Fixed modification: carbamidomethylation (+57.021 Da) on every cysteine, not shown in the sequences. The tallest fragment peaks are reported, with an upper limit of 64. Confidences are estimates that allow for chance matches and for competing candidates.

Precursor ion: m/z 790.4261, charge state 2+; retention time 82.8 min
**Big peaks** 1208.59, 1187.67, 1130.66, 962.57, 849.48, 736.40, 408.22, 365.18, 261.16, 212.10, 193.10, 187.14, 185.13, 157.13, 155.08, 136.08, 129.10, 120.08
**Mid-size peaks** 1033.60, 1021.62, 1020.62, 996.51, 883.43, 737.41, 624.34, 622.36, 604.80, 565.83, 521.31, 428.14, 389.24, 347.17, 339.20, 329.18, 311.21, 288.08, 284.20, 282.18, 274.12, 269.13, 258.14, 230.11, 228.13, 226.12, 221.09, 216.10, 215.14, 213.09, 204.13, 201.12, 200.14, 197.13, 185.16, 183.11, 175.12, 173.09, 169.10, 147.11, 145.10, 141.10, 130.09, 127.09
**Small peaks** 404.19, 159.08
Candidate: ATGYGPALLNTLFGGK
Match probability: 99%
Calculated monoisotopic mass: 1578.8406 Da
Taxon: Dreissena polymorpha
Order not fixed by the main ion series: A1-T2
Fragment matches: {"120.08": "immonium F", "129.10": "y1-H2O", "130.09": "y1-NH3", "136.08": "immonium Y", "141.10": "int. PA-CO", "145.10": "a2", "147.11": "y1", "155.08": "b2-H2O", "157.13": "int. AL-CO", "159.08": "int. TG", "169.10": "int. PA", "173.09": "b2", "185.13": "int. AL", "187.14": "int. TL-CO", "193.10": "int. GY-CO", "197.13": "int. TL-H2O", "200.14": "int. LN-CO", "204.13": "y2", "212.10": "b3-H2O", "215.14": "int. TL", "216.10": "int. NT", "221.09": "int. GY", "226.12": "int. GPA", "228.13": "int. LN", "230.11": "b3", "261.16": "y3", "282.18": "int. PAL", "329.18": "int. LNT", "339.20": "int. GPAL", "408.22": "y4", "521.31": "y5", "565.83": "y11(2+)", "622.36": "y6", "736.40": "y7", "849.48": "y8", "962.57": "y9", "1033.60": "y10", "1130.66": "y11", "1187.67": "y12"}

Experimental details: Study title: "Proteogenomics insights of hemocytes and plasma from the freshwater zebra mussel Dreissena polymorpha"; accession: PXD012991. Sample organism: Dreissena polymorpha. The digesting enzyme was trypsin. Measured on Q Exactive.